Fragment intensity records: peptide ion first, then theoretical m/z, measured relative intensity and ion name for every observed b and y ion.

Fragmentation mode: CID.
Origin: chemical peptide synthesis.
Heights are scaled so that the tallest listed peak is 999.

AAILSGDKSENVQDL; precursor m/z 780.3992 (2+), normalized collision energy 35
247.129=16 <y2>
256.166=43 <b3>
369.250=59 <b4>
375.187=219 <y3>
456.282=66 <b5>
474.256=63 <y4>
513.303=27 <b6>
524.251=1 <y9++>
543.775=116 <b11++>
588.299=97 <y5>
593.309=334 <b12++>
596.278=6 <y11++>
628.330=58 <b7>
652.820=76 <y12++>
657.338=313 <b13++>
709.362=54 <y13++>
714.852=999 <b14++>
717.341=42 <y6>
744.881=4 <y14++>
756.425=117 <b8>
804.373=63 <y7>
843.457=84 <b9>
932.468=46 <y8>
972.500=247 <b10>
1047.495=43 <y9>
1086.543=279 <b11>
1104.517=139 <y10>
1185.611=820 <b12>
1191.549=186 <y11>
1304.633=39 <y12>
1313.670=92 <b13>
1417.717=1 <y13>
1428.697=5 <b14>

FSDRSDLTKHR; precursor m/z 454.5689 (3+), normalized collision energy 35
156.593=49 <y2++>
175.119=285 <y1>
220.640=49 <y3++>
235.108=30 <b2>
253.622=8 <b4++>
271.164=131 <y4++>
312.178=513 <y2>
327.706=999 <y5++>
350.135=25 <b3>
354.651=52 <b6++>
385.219=10 <y6++>
411.193=35 <b7++>
428.735=32 <y7++>
440.273=516 <y3>
461.717=10 <b8++>
506.786=233 <y8++>
525.764=28 <b9++>
541.320=285 <y4>
593.268=17 <b5>
594.294=58 <b10++>
607.815=450 <y10++>
654.405=38 <y5>
708.295=795 <b6>
769.432=3 <y6>
821.379=148 <b7>
856.464=4 <y7>
922.427=122 <b8>
1050.521=66 <b9>

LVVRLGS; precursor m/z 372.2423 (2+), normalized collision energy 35
106.050=1 <y1>
163.071=6 <y2>
213.160=365 <b2>
266.166=26 <y5++>
276.155=10 <y3>
291.210=1 <b5++>
312.228=15 <b3>
315.700=6 <y6++>
319.721=13 <b6++>
432.257=40 <y4>
468.329=18 <b4>
531.325=999 <y5>
581.413=18 <b5>
630.393=33 <y6>
638.435=21 <b6>

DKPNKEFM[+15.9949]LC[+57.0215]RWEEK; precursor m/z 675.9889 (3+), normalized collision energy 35
203.103=1 <y3++>
228.116=2 <b4++>
244.129=16 <b2>
276.155=40 <y2>
292.164=2 <b5++>
296.142=3 <y4++>
341.182=5 <b3>
374.193=6 <y5++>
405.198=5 <y3>
430.219=5 <b7++>
454.208=5 <y6++>
455.225=3 <b4>
560.279=15 <b9++>
583.320=15 <b5>
584.268=14 <y8++>
591.277=21 <y4>
640.294=33 <b10++>
657.802=49 <y9++>
712.362=13 <b6>
718.345=11 <b11++>
722.323=34 <y10++>
747.378=18 <y5>
786.371=65 <y11++>
811.384=19 <b12++>
875.906=174 <b13++>
891.919=999 <y13++>
907.409=8 <y6>
940.427=62 <b14++>
1006.466=4 <b8>
1020.493=7 <y7>
1119.550=1 <b9>
1167.529=2 <y8>
1314.597=2 <y9>
1435.682=1 <b11>
1443.640=2 <y10>
1571.734=1 <y11>
1621.761=1 <b12>

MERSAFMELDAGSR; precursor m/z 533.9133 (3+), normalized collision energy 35
160.090=1 <y3++>
175.119=23 <y1>
195.608=2 <y4++>
209.099=3 <b3++>
253.122=12 <y5++>
261.090=43 <b2>
262.151=49 <y2>
288.134=8 <b5++>
309.664=114 <y6++>
319.172=390 <y3>
361.668=42 <b6++>
374.185=57 <y7++>
390.210=392 <y4>
417.191=34 <b3>
427.188=120 <b7++>
439.705=114 <y8++>
491.710=384 <b8++>
504.223=43 <b4>
505.237=999 <y5>
513.240=129 <y9++>
548.252=313 <b9++>
548.758=317 <y10++>
575.261=69 <b5>
592.274=21 <y11++>
605.765=546 <b10++>
618.321=409 <y6>
641.284=424 <b11++>
669.794=123 <b12++>
670.325=123 <y12++>
713.310=37 <b13++>
722.329=175 <b6>
734.846=19 <y13++>
747.363=213 <y7>
853.370=124 <b7>
878.404=29 <y8>
982.412=139 <b8>
1025.472=2 <y9>
1095.496=5 <b9>
1096.509=3 <y10>
1210.523=1 <b10>

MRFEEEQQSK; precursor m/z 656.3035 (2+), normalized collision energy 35
234.145=204 <y2>
288.149=140 <b2>
310.156=16 <y5++>
347.155=7 <b5++>
362.203=73 <y3>
374.677=3 <y6++>
411.676=78 <b6++>
435.217=44 <b3>
439.199=10 <y7++>
475.705=116 <b7++>
490.262=172 <y4>
539.735=96 <b8++>
564.260=477 <b4>
583.251=91 <b9++>
590.783=66 <y9++>
619.305=340 <y5>
693.302=687 <b5>
748.347=279 <y6>
822.345=999 <b6>
877.390=76 <y7>
950.404=763 <b7>
1024.458=310 <y8>
1078.462=795 <b8>
1165.494=363 <b9>
1180.559=3 <y9>

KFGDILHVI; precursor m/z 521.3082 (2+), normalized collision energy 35
231.170=91 <y2>
276.171=23 <b2>
281.155=2 <b5++>
333.192=6 <b3>
355.216=10 <y6++>
368.229=68 <y3>
383.727=10 <y7++>
406.227=878 <b7++>
448.219=83 <b4>
455.761=999 <b8++>
457.261=24 <y8++>
481.313=74 <y4>
561.303=15 <b5>
594.397=54 <y5>
674.387=103 <b6>
709.424=10 <y6>
766.446=70 <y7>
811.446=240 <b7>
910.515=48 <b8>
913.514=231 <y8>

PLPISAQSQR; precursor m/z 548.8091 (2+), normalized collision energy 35
175.119=4 <y1>
211.144=124 <b2>
295.156=1 <y5++>
303.178=5 <y2>
308.197=8 <b3>
338.672=1 <y6++>
390.210=24 <y3>
395.214=1 <y7++>
421.281=23 <b4>
443.741=999 <y8++>
500.283=30 <y9++>
508.313=20 <b5>
518.268=21 <y4>
579.350=9 <b6>
589.305=30 <y5>
676.337=106 <y6>
707.409=15 <b7>
789.421=15 <y7>
794.441=5 <b8>
886.474=566 <y8>
922.499=6 <b9>
999.558=3 <y9>

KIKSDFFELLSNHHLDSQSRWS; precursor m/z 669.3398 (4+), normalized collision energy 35
191.452=1 <b5+++>
229.160=5 <b4++>
242.186=32 <b2>
268.135=10 <y4++>
292.129=18 <y2>
332.164=8 <y5++>
332.511=8 <b8+++>
360.208=10 <b6++>
370.206=27 <b9+++>
370.281=27 <b3>
375.680=4 <y6++>
418.199=2 <y10+++>
433.194=8 <y7++>
433.742=44 <b7++>
448.230=28 <y3>
456.213=11 <y11+++>
457.313=17 <b4>
485.224=46 <y12+++>
489.736=63 <y8++>
498.263=97 <b8++>
520.612=14 <b13+++>
522.918=94 <y13+++>
535.262=105 <y4>
554.805=185 <b9++>
558.265=94 <y9++>
560.613=163 <y14+++>
566.298=47 <b14+++>
572.340=72 <b5>
603.627=102 <y15+++>
603.993=102 <b15+++>
611.348=121 <b10++>
626.794=98 <y10++>
642.335=407 <b16+++>
654.864=63 <b11++>
663.321=29 <y5>
671.346=1 <b17+++>
683.816=82 <y11++>
701.673=89 <y17+++>
711.885=26 <b12++>
719.409=203 <b6>
727.332=991 <y12++>
750.353=239 <y6>
769.026=87 <y19+++>
780.414=69 <b13++>
783.874=999 <y13++>
795.077=59 <b20+++>
811.724=414 <y20+++>
840.416=647 <y14++>
848.944=122 <b14++>
849.419=895 <y21+++>
865.380=198 <y7>
866.477=161 <b7>
904.937=355 <y15++>
905.486=355 <b15++>
978.464=148 <y8>
978.472=148 <y16++>
995.520=106 <b8>
1006.515=15 <b17++>
1052.006=18 <y17++>
1070.545=4 <b18++>
1108.604=60 <b9>
1109.519=65 <y18++>
1115.523=70 <y9>
1153.035=99 <y19++>
1221.688=8 <b10>
1252.582=4 <y10>
1273.625=1 <y21++>
1308.720=1 <b11>
1422.763=1 <b12>
1453.657=1 <y12>
1559.822=1 <b13>

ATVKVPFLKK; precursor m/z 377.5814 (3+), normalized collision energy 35
147.113=23 <y1>
173.092=97 <b2>
194.650=7 <y3++>
250.166=2 <b5++>
268.184=2 <y4++>
272.160=3 <b3>
275.208=30 <y2>
298.692=76 <b6++>
316.710=174 <y5++>
366.244=391 <y6++>
388.292=122 <y3>
400.255=20 <b4>
430.292=145 <y7++>
479.826=999 <y8++>
492.816=26 <b9++>
499.324=110 <b5>
530.350=211 <y9++>
535.360=339 <y4>
596.377=39 <b6>
632.413=86 <y5>
731.481=48 <y6>
743.445=17 <b7>
856.529=6 <b8>
859.576=6 <y7>

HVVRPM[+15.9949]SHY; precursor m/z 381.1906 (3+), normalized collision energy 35
119.071=47 <b2++>
182.081=362 <y1>
237.135=333 <b2>
246.656=46 <b4++>
295.182=1 <b5++>
319.140=16 <y2>
325.634=15 <y5++>
336.203=25 <b3>
368.700=9 <b6++>
403.684=17 <y6++>
406.172=22 <y3>
412.216=79 <b7++>
453.219=790 <y7++>
480.745=999 <b8++>
492.304=12 <b4>
502.753=585 <y8++>
553.208=4 <y4>
650.260=31 <y5>
736.392=6 <b6>
806.361=2 <y6>
823.424=34 <b7>

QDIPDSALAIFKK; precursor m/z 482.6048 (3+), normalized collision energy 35
138.108=1 <y2++>
147.113=14 <y1>
211.642=4 <y3++>
244.093=24 <b2>
268.184=6 <y4++>
275.208=6 <y2>
303.702=13 <y5++>
357.177=23 <b3>
360.244=54 <y6++>
422.276=44 <y3>
439.279=74 <y8++>
454.230=90 <b4>
496.792=37 <y9++>
535.360=46 <y4>
545.319=999 <y10++>
569.257=8 <b5>
601.861=120 <y11++>
606.397=74 <y5>
650.351=19 <b12++>
656.289=6 <b6>
659.374=59 <y12++>
719.481=24 <y6>
727.326=13 <b7>
790.519=4 <y7>
840.410=1 <b8>
877.551=5 <y8>
911.447=1 <b9>
1024.531=3 <b10>
1171.599=3 <b11>

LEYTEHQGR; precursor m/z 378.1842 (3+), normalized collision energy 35
175.119=1 <y1>
232.140=5 <y2>
243.134=145 <b2>
249.133=8 <y4++>
313.654=7 <y5++>
360.199=15 <y3>
364.178=44 <y6++>
387.177=2 <b6++>
406.197=4 <b3>
445.709=999 <y7++>
451.206=1 <b7++>
479.717=1 <b8++>
497.258=10 <y4>
507.245=1 <b4>
510.231=126 <y8++>
626.300=9 <y5>
636.288=1 <b5>
727.348=2 <y6>
773.346=1 <b6>